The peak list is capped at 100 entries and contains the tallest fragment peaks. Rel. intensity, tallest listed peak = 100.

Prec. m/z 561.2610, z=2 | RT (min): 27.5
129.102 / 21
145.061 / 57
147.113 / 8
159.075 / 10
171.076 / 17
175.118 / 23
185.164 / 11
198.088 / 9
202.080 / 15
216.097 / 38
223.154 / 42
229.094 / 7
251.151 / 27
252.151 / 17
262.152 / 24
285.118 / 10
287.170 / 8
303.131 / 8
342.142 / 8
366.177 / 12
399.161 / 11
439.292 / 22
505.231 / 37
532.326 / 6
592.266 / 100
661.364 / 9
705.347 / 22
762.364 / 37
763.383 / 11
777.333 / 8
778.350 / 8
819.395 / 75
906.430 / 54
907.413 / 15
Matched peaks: 175.118 -> y1 +R; 262.152 -> y2 +S; 505.231 -> y5 +GGE; 592.266 -> y6 +S; 705.347 -> y7 +L; 762.364 -> y8 +G; 819.395 -> y9 +G; 906.430 -> y10 +S; 145.061 -> b2 +SG; 216.097 -> b3 +A; 303.131 -> b4 +S; 198.088 -> b3-H2O; 285.118 -> b4-H2O; 342.142 -> b5-H2O; 399.161 -> b6-H2O; 159.075 -> int AS; 202.080 -> int SGG
Peptide: SGASGGLSGGESR (99%)
Calculated mass: 1120.5109 Da
Precursor error: -3.1 ppm
Cleavages seen: 9 of 12
Measured neutral mass: 1120.507 Da
Order not shown by the fragments: S1-G2, G9-E11

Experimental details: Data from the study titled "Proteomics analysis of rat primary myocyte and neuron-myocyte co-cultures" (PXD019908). The sample derives from Rattus norvegicus. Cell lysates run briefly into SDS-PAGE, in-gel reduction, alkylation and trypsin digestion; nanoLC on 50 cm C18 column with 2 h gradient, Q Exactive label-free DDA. For digestion, trypsin was used. Data acquired on Q Exactive.